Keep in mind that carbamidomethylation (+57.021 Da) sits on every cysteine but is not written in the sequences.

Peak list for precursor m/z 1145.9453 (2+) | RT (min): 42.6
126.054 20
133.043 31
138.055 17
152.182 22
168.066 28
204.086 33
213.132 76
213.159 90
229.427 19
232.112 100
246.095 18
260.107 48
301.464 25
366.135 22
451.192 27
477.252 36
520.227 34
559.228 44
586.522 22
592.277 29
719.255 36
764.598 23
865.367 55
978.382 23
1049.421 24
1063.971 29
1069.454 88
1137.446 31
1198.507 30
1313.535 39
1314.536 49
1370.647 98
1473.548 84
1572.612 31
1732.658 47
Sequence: CVNGQCVCDEGFGSEDCGLK
How sure: 0.99
Also possible: none found
Modified residues: only the fixed ones
Molecular formula: C89H139N27O36S4
Error: +0.1 ppm
Backbone bonds with an ion: 10 of 19
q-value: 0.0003
From protein: Tenascin isoform X1 (tnca, A0AB32TRK9)
Taxon: Danio rerio
Precursor neutral mass: 2289.876 Da
Identified fragments: 133.043 [a1+], 232.112 [a2+], 260.107 [b2+], 477.252 [y4+], 559.228 [b5+], 592.277 [y5+], 719.255 [b6+], 865.367 [y8+], 1069.454 [y10+], 1137.446 [precursor-NH3++], 1198.507 [y11+], 1313.535 [y12+], 1314.536 [y12+ 13C], 1473.548 [y13+], 1572.612 [y14+], 1732.658 [y15+]

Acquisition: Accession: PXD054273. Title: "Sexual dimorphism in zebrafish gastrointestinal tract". The sample originates from Danio rerio. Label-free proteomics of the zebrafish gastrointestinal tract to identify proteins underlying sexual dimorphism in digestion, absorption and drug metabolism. Sample details: material: gastrointestinal tract. For digestion, trypsin was used. Spectra were recorded on Q Exactive HF using HCD fragmentation.